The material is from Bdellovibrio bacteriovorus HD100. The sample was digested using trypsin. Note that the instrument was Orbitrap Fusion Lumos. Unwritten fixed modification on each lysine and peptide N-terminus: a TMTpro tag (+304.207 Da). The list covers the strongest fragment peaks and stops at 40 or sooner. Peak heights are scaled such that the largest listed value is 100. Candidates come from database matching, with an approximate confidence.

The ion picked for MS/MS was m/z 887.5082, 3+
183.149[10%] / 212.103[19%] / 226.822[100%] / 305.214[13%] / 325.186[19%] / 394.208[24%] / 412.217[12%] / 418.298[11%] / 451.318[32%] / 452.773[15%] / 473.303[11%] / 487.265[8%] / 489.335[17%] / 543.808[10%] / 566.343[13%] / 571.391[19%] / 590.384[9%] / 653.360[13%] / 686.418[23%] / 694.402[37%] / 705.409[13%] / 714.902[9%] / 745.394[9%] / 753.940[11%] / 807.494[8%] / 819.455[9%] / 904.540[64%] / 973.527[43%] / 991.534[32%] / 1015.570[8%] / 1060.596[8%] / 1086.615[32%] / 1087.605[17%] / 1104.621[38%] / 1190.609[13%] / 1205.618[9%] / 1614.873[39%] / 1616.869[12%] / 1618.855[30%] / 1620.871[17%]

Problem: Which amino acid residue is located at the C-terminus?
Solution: K, that is, lysine.

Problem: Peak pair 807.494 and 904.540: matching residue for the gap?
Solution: The difference is 97.046, which corresponds to proline (P), residue mass 97.053.

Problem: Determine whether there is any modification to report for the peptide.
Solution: No, none to report.

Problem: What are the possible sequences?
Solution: {"IATDNATIPNLSLQPLGADK": "99%"}

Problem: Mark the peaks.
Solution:
ion	m/z
y6	904.540
b7-H2O	973.527
b8	1104.621
y4	694.402
y1	451.318
b7	991.534
internal PN	212.103
internal IPN	325.186
b2	489.335
b8-NH3	1087.605
y6++	452.773
y2	566.343
internal PNLSLQ	653.360
intact tag	305.214
b4	705.409
internal PNLS	412.217
b1	418.298
b3	590.384
b5	819.455
y5	807.494
y7-NH3	1015.570

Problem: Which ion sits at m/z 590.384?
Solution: m/z 590.384 is due to b3, that is, the first 3 residues (IAT), charge 1+.

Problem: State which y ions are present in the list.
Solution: y1, y2, y4, y5 and y6.

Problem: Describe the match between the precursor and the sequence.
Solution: The computed m/z is 887.5087; the error is therefore -0.5 ppm.